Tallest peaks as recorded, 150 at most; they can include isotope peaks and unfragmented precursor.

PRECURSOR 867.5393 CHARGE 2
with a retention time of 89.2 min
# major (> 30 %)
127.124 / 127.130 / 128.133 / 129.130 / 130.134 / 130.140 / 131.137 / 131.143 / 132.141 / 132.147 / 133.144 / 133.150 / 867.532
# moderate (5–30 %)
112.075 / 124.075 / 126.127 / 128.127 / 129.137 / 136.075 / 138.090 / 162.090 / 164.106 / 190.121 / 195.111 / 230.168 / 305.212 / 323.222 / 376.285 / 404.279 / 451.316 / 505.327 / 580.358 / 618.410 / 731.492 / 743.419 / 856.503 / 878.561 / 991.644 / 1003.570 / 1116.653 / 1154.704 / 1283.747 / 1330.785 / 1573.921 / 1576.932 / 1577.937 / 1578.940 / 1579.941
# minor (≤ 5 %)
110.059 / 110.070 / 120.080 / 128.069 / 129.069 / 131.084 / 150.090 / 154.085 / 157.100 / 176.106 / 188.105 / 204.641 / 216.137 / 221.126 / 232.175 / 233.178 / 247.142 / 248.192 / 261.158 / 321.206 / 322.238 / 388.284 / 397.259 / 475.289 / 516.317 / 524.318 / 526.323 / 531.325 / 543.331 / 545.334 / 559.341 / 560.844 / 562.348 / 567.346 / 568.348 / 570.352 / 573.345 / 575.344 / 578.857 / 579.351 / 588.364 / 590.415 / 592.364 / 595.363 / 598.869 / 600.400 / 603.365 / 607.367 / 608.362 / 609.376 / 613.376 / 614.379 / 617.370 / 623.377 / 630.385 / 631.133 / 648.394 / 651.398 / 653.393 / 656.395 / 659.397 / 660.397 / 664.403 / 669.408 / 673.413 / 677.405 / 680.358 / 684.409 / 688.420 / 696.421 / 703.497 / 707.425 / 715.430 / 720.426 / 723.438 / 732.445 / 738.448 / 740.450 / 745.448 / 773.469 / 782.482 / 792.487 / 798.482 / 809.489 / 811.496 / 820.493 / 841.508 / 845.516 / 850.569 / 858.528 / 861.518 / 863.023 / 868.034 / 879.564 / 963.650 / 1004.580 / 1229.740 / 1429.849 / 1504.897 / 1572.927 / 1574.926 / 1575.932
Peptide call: (tmtpro)-VTIIFIYEK(tmtpro) (confident)
Bonds covered: 8 of 8
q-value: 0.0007
Organism: Homo sapiens
Precursor neutral mass: 1733.064 Da
Peptide ends: one end was not made by the enzyme
Order not fixed by the main ion series: none
Peak identities: 867.532 [parent++], 128.133 [reporter], 131.137 [reporter], 130.140 [reporter], 132.141 [reporter], 129.130 [reporter], 133.150 [reporter], 132.147 [reporter], 127.130 [reporter], 127.124 [reporter], 131.143 [reporter], 130.134 [reporter], 133.144 [reporter], 126.127 [reporter], 731.492 [b4], 129.137 [reporter], 128.127 [reporter], 404.279 [b1], 743.419 [y3], 878.561 [b5], 618.410 [b3], 1003.570 [y5], 991.644 [b6], 505.327 [b2], 451.316 [y1], 856.503 [y4], 305.212 [tag ion], 1116.653 [y6], 580.358 [y2], 1330.785 [y8], 376.285 [a1], 136.075 [imm(Y)], 1154.704 [b7], 1283.747 [b8], 590.415 [a3], 858.528 [parent-H2O++], 600.400 [b3-H2O], 1229.740 [y7], 868.034 [parent++ isotope], 261.158 [internal-IF], 562.348 [y2-H2O], 120.080 [imm(F)], 475.289 [internal-TIIF], 703.497 [a4], 1004.580 [y5 isotope], 963.650 [a6], 879.564 [b5 isotope], 850.569 [a5]

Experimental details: The sample is from Homo sapiens. Conditions of this sample: strain: SK-MEL-28; material: melanoma cells. Digestion of the proteins employed trypsin. Precursors were fragmented using HCD; instrument: Orbitrap Exploris 480.